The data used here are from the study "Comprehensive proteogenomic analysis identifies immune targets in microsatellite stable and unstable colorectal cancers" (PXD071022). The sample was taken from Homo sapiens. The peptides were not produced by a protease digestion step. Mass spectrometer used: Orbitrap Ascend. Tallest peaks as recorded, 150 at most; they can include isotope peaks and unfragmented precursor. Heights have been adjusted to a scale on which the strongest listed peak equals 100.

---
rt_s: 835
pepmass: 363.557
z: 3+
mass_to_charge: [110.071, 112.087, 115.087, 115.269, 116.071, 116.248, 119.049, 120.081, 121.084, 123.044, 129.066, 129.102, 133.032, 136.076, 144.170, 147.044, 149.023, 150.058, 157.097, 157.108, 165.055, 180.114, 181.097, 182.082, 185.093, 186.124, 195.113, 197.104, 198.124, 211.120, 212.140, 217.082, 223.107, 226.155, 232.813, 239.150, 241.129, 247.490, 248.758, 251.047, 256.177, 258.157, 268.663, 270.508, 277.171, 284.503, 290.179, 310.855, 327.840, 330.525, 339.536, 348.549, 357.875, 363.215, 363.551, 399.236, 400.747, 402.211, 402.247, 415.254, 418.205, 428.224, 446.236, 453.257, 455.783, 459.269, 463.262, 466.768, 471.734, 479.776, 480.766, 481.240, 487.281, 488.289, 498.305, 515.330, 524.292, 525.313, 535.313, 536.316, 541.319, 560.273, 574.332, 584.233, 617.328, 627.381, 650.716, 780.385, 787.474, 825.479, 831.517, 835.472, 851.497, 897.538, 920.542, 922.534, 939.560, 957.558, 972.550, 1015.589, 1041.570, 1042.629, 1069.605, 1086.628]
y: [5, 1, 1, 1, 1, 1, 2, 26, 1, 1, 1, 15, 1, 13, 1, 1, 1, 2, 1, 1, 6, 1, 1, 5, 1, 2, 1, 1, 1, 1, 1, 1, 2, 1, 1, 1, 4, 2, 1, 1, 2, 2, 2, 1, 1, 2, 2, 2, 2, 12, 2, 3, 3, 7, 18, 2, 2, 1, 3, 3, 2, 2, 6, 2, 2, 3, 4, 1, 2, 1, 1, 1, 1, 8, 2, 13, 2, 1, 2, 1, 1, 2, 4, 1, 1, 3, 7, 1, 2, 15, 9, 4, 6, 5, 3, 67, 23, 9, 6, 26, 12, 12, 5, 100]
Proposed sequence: TRTSKVRQL [high]
Modifications: none
Theoretical neutral mass: 1087.6462 Da
Share of listed intensity explained: 8%
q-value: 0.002
Protein's organism: Homo sapiens
Precursor neutral mass: 1087.649 Da
Order taken from the database: T1-R2, T3-S4, V6-R7
Identified fragments:
515.33 y4
957.56 b8
446.24 b4
241.13 b2-NH3
574.33 b5
415.25 b7++
258.16 b2
498.31 y4-NH3
399.24 y3-NH3
428.22 b4-H2O
112.09 immonium R-NH3